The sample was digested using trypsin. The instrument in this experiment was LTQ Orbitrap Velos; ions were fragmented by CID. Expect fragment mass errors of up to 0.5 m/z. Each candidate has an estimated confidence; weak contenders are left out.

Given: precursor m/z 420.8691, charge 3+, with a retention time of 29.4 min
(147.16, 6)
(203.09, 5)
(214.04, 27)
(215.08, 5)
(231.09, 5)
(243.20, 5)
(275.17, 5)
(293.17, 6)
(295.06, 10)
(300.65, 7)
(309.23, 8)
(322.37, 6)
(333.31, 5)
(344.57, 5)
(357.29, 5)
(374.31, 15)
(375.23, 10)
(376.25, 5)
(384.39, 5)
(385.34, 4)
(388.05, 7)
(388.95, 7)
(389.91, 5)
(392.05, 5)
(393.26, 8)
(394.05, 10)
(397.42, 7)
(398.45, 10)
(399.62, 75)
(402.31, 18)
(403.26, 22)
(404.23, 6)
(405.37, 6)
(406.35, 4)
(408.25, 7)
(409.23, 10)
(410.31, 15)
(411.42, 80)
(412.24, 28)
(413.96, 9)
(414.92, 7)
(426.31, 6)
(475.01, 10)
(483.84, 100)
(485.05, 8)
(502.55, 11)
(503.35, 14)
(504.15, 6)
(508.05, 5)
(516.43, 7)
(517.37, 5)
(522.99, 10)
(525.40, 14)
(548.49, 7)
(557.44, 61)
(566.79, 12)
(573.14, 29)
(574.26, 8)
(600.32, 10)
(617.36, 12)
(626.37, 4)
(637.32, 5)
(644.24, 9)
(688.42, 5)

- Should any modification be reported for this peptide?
  Yes, it has oxidation on M2.

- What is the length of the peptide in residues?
  Length: 10 residues.

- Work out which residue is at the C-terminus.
  K, lysine.

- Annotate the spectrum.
  483.84 [y8^2], 557.44 [y9^2], 573.14 [b4], 374.31 [y3], 503.35 [y4], 617.36 [y5], 600.32 [y5-NH3], 295.06 [b2], 644.24 [b5], 574.26 [b4+i], 309.23 [y5^2], 147.16 [y1], 426.31 [y7^2], 275.17 [y2], 357.29 [y3-NH3], 688.42 [y6]

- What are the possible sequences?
  FM[+15.9949]DYANEVKK
How sure: confident
Also possible: nothing close